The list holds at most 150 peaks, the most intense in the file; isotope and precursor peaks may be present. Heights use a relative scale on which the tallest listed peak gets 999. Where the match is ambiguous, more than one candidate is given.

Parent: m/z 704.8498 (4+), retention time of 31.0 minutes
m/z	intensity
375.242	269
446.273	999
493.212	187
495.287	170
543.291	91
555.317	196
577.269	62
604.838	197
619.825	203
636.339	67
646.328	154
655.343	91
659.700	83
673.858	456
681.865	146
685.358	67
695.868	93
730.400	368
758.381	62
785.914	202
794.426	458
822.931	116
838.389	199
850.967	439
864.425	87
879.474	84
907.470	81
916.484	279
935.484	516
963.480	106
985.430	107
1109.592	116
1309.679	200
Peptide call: [Carbamidomethyl]-AHPDVFNM[Oxidation]MLQILEDGRLTDSKGR (20%) or AHPD[Carbamidomethyl]VFNM[Oxidation]MLQILEDGRLTDSKGR (10%) or AH[Carbamidomethyl]PDVFNM[Oxidation]MLQILEDGRLTDSKGR (5%) or something unlisted (65%)
Positional isomers that this scan does not fully resolve.
Identified fragments, assuming the first: 495.29 is y9++; 673.86 is y12++; 730.40 is y13++; 794.43 is y14++; 850.97 is y15++; 916.48 is y16++; 577.27 is b5+; 838.39 is b7+; 985.43 is b8+; 493.21 is b8++; 646.33 is y6-NH3+; 785.91 is y14-NH3++; 907.47 is y16-H2O++

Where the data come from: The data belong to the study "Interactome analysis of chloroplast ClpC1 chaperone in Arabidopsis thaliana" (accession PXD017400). Sample: Arabidopsis thaliana. Conditions of this sample: material: rosette leaf, StrepTactin affinity eluate. Proteins were digested with trypsin. MS instrument: Q Exactive.